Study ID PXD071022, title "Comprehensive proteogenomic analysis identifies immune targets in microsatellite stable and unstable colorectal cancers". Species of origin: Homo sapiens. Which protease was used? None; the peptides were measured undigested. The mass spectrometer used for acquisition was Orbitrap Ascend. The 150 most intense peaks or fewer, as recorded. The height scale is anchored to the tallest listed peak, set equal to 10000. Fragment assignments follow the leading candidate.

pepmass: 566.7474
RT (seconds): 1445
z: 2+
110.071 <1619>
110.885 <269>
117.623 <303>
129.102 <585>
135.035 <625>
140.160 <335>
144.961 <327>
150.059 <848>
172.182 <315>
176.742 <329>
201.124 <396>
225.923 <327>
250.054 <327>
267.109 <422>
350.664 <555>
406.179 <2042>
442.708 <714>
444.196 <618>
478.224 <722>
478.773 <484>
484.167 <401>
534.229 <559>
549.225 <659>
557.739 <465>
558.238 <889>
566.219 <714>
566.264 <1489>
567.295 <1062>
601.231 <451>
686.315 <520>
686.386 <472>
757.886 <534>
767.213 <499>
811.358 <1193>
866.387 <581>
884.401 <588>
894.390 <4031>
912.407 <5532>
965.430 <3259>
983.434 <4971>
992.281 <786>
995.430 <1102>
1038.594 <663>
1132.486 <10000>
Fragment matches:
* 150.059 = y1 +M
* 866.387 = y7
* 995.430 = y8 +E
* 267.109 = b2 +HE
* 811.358 = b6
* 406.179 = b6^2
* 912.407 = b7 +T
* 983.434 = b8 +A
* 894.390 = b7-H2O
* 965.430 = b8-H2O
* 884.401 = a7
* 557.739 = precursor-H2O^2
* 558.238 = precursor-NH3^2
* 1132.486 = precursor
* 110.071 = imm H
Best candidate: HEREMQTAM
Match probability: 0.99
Chemical formula: C44H73N15O16S2 | Monoisotopic mass: 1131.4801 Da | Error: +0.1 ppm | Intensity explained: 70% | Bond coverage: 5 of 8 | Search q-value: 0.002 | Protein: PABIR family member 2 (PABIR2, Q7Z309) | Species: Homo sapiens | Measured neutral mass: 1131.480 Da | Order not fixed by the main ion series: R3-Q6